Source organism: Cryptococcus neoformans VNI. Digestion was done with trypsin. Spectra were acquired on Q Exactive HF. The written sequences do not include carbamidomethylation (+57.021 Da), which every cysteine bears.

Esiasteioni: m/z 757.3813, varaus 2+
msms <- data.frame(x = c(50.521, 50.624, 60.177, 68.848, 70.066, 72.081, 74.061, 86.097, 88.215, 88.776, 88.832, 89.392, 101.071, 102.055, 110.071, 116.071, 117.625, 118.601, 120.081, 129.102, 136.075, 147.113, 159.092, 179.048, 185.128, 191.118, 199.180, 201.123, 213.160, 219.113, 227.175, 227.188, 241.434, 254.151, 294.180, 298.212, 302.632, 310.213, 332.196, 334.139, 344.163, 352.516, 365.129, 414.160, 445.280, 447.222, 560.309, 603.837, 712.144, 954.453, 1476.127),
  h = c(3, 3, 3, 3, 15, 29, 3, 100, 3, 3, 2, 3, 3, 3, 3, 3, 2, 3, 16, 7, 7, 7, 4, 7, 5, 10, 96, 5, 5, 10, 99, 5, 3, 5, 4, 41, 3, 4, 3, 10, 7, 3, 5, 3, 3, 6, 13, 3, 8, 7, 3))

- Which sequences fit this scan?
  LLAFDPFGTEEFK 99%

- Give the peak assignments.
  147.11 (y1); 294.18 (y2); 954.45 (y8); 227.18 (b2); 298.21 (b3); 445.28 (b4); 560.31 (b5); 129.10 (y1-H2O); 199.18 (a2); 185.13 (internal LA); 191.12 (internal AF-CO); 219.11 (internal AF); 332.20 (internal LAF); 334.14 (internal AFD); 447.22 (internal LAFD); 70.07 (P immonium); 74.06 (T immonium); 86.10 (L/I immonium); 102.06 (E immonium); 120.08 (F immonium)

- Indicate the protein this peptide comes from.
  D-lactate dehydrogenase (CNAG_00832, J9VFV7), residues 173 to 185.

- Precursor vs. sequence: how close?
  Calculated m/z: 757.3823; error: -1.3 ppm.